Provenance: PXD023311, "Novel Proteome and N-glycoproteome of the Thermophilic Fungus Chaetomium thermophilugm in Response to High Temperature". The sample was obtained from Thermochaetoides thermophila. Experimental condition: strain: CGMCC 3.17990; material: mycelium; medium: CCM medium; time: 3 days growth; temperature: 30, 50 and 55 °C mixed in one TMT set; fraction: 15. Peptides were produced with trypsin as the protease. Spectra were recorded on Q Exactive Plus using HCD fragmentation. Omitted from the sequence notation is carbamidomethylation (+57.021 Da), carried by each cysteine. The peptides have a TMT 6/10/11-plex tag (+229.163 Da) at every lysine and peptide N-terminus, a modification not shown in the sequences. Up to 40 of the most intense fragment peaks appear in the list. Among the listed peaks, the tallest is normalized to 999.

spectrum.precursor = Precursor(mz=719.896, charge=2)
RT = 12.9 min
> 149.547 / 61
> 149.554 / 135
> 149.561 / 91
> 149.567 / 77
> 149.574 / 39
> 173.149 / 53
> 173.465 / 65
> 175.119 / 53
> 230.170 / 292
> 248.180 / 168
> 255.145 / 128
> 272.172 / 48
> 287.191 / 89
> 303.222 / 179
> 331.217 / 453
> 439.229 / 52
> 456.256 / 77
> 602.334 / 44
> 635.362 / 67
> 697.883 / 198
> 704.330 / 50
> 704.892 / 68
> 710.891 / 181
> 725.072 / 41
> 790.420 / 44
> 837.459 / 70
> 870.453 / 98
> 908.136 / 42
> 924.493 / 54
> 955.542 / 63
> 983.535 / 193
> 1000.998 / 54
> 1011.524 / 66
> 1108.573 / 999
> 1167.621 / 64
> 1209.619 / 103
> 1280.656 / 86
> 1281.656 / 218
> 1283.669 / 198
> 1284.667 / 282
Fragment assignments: y1 (175.119), y2 (272.172), y4 (456.256), y9 (837.459), y10 (924.493), y11 (1011.524), y12 (1108.573), b1 (331.217), b4 (602.334), b8 (870.453), b9 (983.535), b11 (1167.621), y2-NH3 (255.145), y4-NH3 (439.229), a1 (303.222), a9 (955.542), prec-H2O²⁺ (710.891), cleaved tag (230.170)
Proposed sequence: TPSSGPGGLPSPR (99%)
Formula: C59[13C]4H104N17[15N]O20 | Matched intensity: 58% | Backbone bonds with an ion: 8 of 12 | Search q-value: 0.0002 | Protein match: MIF4G domain-containing protein (CTHT_0071550, G0SFP0) | Protein positions: 1113-1125 | Order not fixed by the main ion series: G5-G8, P10-S11